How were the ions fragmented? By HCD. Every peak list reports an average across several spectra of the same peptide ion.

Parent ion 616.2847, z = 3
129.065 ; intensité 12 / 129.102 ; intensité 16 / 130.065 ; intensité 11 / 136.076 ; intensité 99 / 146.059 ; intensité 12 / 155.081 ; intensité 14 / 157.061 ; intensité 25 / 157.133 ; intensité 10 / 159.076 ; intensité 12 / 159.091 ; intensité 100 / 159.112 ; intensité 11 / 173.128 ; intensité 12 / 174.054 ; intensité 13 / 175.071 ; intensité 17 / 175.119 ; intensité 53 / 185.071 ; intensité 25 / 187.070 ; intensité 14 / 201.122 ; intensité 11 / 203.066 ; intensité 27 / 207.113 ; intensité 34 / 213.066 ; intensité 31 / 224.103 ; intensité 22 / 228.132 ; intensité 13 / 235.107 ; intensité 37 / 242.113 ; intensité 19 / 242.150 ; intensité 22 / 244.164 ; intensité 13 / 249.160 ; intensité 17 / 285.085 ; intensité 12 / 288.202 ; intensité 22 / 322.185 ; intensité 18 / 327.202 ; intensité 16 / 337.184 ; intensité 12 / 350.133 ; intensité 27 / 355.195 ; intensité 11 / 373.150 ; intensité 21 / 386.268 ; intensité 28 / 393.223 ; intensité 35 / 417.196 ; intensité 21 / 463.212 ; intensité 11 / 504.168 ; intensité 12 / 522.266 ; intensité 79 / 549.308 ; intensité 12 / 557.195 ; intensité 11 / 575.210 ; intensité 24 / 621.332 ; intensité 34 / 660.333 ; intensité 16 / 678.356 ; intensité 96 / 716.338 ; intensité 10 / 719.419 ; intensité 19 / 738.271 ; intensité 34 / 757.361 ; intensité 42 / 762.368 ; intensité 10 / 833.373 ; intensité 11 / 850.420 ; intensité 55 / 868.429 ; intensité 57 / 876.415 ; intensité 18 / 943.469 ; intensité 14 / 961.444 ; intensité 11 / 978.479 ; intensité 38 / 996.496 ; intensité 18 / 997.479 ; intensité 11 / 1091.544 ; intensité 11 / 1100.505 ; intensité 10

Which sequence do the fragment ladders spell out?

Precursor at m/z 616.2847 and 3+, hence neutral mass 1845.832 Da.

y ladder (C-terminus first), start = water + proton (19.018):
y1 175.119: +156.101 = R
y2 322.185: +147.066 = F
y3 393.223: +71.038 = A
y4 522.266: +129.043 = E
y5 621.332: +99.066 = V
y6 678.356: +57.024 = G
y7 868.429: +190.073 = W(+3.99)
y8 996.496: +128.067 = Q
The last y ion falls 850.34 short of MH+, which corresponds to a gap (residues unknown)

b series, read from the N-terminus, beginning at a proton (1.007):
b2 203.066: +202.059 = perhaps A + M, or C + V, or D + S (order unknown)
b4 504.168: +301.102 = perhaps D + W (order unknown)
b5 575.210: +71.042 = A
b6 738.271: +163.061 = Y

b 738.271 plus y 996.496 differs from the neutral mass plus two protons by 113.08 = L/I

Reading, N- to C-terminus: [202.059][301.102]AYLQW[Trp->Kynurenin]GVEAFR (unresolved stretches are given as masses). Leu and Ile weigh the same, so both are written L.

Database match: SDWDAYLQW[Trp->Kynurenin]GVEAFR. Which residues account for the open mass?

- SD: calculated 202.059, observed 202.059
- WD: calculated 301.106, observed 301.102
The whole peptide comes to 1845.832 Da, against 1845.832 measured.

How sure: very strong
Assigned peaks: 175.119 -> y1 +R, 322.185 -> y2 +F, 393.223 -> y3 +A, 522.266 -> y4 +E, 621.332 -> y5 +V, 678.356 -> y6 +G, 868.429 -> y7 +W[Trp->Kynurenin], 996.496 -> y8 +Q, 203.066 -> b2 +SD, 504.168 -> b4 +WD, 575.210 -> b5 +A, 738.271 -> b6 +Y, 850.420 -> y7-H2O, 978.479 -> y8-H2O, 557.195 -> b5-H2O, 175.071 -> a2, 159.076 -> DA-CO internal, 187.070 -> DA internal, 207.113 -> AY-CO internal, 235.107 -> AY internal, 242.150 -> LQ internal, 350.133 -> DAY internal, 373.150 -> WDA internal, 463.212 -> DAYL internal, 136.076 -> immonium Y, 159.091 -> immonium W